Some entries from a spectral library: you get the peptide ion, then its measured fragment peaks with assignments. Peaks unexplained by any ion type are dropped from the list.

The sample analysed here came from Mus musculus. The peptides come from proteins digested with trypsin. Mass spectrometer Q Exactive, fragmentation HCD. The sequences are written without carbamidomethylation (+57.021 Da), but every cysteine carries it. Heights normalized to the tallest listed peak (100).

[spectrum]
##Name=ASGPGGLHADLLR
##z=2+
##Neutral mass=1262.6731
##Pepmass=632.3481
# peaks
> 110.072=18 "imm(H)"
> 175.119=60 "y1"
> 401.289=30 "y3"
> 516.318=17 "y4"
> 524.800=73 "y10++"
> 553.310=100 "y11++"
> 587.352=35 "y5"
> 596.828=36 "y12++"
> 623.341=27 "parent-H2O++"
> 724.414=69 "y6"
> 894.517=20 "y8"
> 951.543=24 "y9"
Estimated probability: 0.99